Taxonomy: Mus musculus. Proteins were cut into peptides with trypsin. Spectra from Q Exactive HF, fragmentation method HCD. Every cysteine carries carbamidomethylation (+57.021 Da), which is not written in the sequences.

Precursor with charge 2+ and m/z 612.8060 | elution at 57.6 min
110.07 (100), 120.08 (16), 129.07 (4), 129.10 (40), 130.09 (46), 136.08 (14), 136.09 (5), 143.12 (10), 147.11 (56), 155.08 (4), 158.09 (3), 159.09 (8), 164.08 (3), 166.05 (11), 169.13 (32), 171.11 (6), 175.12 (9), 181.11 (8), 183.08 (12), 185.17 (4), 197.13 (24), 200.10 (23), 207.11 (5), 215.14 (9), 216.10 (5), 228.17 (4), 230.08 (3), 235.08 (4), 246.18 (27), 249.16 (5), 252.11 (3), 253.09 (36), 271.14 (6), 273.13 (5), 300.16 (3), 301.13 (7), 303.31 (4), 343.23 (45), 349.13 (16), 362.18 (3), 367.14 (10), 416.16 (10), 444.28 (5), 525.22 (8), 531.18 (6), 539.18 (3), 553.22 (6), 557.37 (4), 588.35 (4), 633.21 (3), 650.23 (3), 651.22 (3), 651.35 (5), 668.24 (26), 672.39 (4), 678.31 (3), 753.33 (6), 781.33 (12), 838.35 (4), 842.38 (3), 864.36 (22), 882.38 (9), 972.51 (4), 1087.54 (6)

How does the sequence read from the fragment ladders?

Precursor m/z 612.8060 at 2+ works out to 1223.597 Da neutral mass.

y-ion series, C-terminus onward, starting at 19.018 (water plus a proton):
y1 147.11: +128.09 = K
y2 246.18: +99.07 = V
y3 343.23: +97.05 = P
y4 444.28: +101.05 = T
y5 557.37: +113.09 = L/I
y6 672.39: +115.02 = D
y8 972.51: +300.12 = a gap, perhaps H + Y, or N + W
y9 1087.54: +115.03 = D
Between the last y ion and the whole peptide (MH+): 137.06 = H

Starting from a proton (1.007), the b series reads from the N-terminus:
b2 253.09: +252.08 = a gap, perhaps D + H
b3 367.14: +114.05 = N
b4 553.22: +186.08 = W
b5 668.24: +115.02 = D
b6 781.33: +113.09 = L/I
b7 882.38: +101.05 = T
Taking water and the last b ion from MH+ leaves 324.21 = a gap that this step does not resolve

Answer: the peptide is HDNWDLTPVK, with calculated mass 1223.593 Da. Caveat: nothing in these steps tells L from I.

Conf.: 99%
Annotated peaks: 110.07 is H immonium | 129.10 is y1-H2O+ | 130.09 is y1-NH3+ | 147.11 is y1+ | 159.09 is W immonium | 169.13 is internal PV-CO | 197.13 is internal PV | 215.14 is internal LT | 228.17 is y2-H2O+ | 230.08 is internal DN | 235.08 is b2-H2O+ | 246.18 is y2+ | 253.09 is b2+ | 273.13 is internal NW-CO | 301.13 is internal NW | 343.23 is y3+ | 349.13 is b3-H2O+ | 367.14 is b3+ | 416.16 is internal DNW | 444.28 is y4+ | 525.22 is a4+ | 531.18 is internal DNWD | 553.22 is b4+ | 557.37 is y5+ | 650.23 is b5-H2O+ | 651.22 is b5-NH3+ | 668.24 is b5+ | 672.39 is y6+ | 753.33 is a6+ | 781.33 is b6+ | 864.36 is b7-H2O+ | 882.38 is b7+ | 972.51 is y8+ | 1087.54 is y9+